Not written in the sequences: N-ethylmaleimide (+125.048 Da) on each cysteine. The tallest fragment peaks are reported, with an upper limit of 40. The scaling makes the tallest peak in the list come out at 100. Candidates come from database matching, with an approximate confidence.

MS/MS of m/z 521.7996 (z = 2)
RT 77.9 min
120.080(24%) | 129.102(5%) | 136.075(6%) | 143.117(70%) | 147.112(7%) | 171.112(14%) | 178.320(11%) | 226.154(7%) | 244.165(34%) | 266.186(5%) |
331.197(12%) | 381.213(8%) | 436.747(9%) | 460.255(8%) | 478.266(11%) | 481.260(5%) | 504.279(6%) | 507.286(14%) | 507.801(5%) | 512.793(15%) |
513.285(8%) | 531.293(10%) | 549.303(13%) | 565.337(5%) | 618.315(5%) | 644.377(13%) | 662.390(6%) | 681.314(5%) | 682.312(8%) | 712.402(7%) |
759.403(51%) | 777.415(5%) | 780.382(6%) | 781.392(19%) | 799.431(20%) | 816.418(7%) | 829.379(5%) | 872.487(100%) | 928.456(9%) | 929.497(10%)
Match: GILD[Dehydrated]IAFSPK
Probability: 0.85
Next best: none found
Modifications: dehydration on D4
Formula: C50H79N11O13
Calculated mass: 1041.5859 Da
Error: -1.2 ppm
Backbone bonds with an ion: 8 of 9
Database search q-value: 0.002
Residues whose order the peaks leave open: G1-I2
Explained peaks: 147.112 (y1) | 244.165 (y2) | 331.197 (y3) | 478.266 (y4) | 549.303 (y5) | 662.390 (y6) | 759.403 (y7) | 872.487 (y8) | 436.747 (y8++) | 171.112 (b2) | 381.213 (b4) | 565.337 (b6) | 712.402 (b7) | 799.431 (b8) | 129.102 (y1-H2O) | 226.154 (y2-H2O) | 460.255 (y4-H2O) | 531.293 (y5-H2O) | 644.377 (y6-H2O) | 266.186 (b3-H2O) | 143.117 (a2) | 512.793 (prec-H2O++) | 513.285 (prec-NH3++) | 120.080 (imm F)

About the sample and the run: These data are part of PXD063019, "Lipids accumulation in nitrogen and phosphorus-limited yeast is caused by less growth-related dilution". Species listed for the study: Yarrowia lipolytica and Rhodotorula toruloides. The digesting enzyme was trypsin. The method of fragmentation was HCD.